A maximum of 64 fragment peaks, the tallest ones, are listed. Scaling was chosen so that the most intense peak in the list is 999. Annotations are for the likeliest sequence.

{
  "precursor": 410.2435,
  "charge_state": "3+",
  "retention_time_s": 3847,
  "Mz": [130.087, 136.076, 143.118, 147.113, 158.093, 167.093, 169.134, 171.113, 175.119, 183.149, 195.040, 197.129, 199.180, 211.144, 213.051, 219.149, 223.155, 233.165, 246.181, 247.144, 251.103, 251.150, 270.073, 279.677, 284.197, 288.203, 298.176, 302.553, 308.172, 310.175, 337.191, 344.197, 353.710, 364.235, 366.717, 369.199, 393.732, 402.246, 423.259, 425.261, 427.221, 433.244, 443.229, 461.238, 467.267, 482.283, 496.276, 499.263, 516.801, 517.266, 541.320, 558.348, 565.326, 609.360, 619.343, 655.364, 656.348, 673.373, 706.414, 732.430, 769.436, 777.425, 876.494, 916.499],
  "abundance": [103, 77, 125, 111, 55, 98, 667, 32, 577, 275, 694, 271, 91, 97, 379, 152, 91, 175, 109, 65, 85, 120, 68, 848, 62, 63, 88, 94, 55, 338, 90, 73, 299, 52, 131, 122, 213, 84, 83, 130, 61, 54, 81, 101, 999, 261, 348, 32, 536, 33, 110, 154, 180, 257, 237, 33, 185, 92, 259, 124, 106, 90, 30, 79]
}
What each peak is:
y1 175.119
y5 558.348
y5(2+) 279.677
y6 673.373
y6(2+) 337.191
y7(2+) 393.732
y8(2+) 467.267
y9(2+) 516.801
y10(2+) 565.326
b2 197.129
y1-NH3 158.093
y5-NH3 541.320
y6-H2O 655.364
y6-NH3 656.348
y7-NH3 769.436
y8-NH3 916.499
a2 169.134
internal GI-CO 143.118
internal GI 171.113
internal VF-CO 219.149
internal VF 247.144
internal PVF 344.197
Likeliest peptide: VPVFLDGGIRR (99%)
Modifications: none
Formula: C56H93N17O14
Theoretical neutral mass: 1227.7088 Da
Explained intensity: 48%
Bond coverage: 7 of 10
Protein match: (S)-2-hydroxy-acid oxidase (KK1_040791, A0A151R600)
Location: 304-314
Observed mass: 1227.709 Da
Order taken from the database: G7-R10

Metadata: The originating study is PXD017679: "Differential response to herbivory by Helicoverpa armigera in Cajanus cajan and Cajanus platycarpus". Source organism: Cajanus cajan. Sample details: material: leaf. The protease here was trypsin. Mass spectrometer used: Q Exactive HF.